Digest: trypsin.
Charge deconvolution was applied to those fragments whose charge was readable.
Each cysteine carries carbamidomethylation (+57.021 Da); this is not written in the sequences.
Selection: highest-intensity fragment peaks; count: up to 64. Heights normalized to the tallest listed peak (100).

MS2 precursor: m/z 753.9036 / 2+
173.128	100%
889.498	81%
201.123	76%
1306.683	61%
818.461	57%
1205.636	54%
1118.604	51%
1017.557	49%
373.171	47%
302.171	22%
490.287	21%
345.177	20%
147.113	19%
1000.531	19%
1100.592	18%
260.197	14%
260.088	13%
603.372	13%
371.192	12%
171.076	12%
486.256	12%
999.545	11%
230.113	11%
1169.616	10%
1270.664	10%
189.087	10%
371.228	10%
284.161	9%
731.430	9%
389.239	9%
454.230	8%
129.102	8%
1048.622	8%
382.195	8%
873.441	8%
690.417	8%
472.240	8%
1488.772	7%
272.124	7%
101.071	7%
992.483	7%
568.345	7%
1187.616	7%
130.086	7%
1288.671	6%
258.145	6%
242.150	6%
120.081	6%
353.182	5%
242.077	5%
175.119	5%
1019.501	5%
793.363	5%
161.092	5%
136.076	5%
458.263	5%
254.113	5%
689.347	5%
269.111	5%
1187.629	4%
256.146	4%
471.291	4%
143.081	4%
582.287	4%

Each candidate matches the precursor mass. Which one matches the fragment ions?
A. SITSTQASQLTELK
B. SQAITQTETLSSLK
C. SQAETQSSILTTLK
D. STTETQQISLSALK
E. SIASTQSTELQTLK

Candidate A, SITSTQASQLTELK. How many b and y ions does each candidate match? 15 for A, 2 for B, 2 for C, 3 for D and 5 for E.

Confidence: 0.99
Peaks accounted for: 101.071 is Imm-Q, 129.102 is y1-18, 130.086 is y1-17, 147.113 is y1, 161.092 is int(TS-28), 171.076 is int(TS-18), 173.128 is a2, 189.087 is int(TS), 201.123 is b2, 230.113 is int(TQ), 242.150 is int(QL), 260.197 is y2, 284.161 is b3-18, 302.171 is b3, 371.192 is b4-18, 371.228 is y3-18, 389.239 is y3, 472.240 is b5-18, 490.287 is y4, 603.372 is y5, 689.347 is b7, 731.430 is y6, 818.461 is y7, 889.498 is y8, 999.545 is y9-18, 1000.531 is y9-17, 1017.557 is y9, 1100.592 is y10-18, 1118.604 is y10, 1187.629 is y11-18, 1205.636 is y11, 1288.671 is y12-18, 1306.683 is y12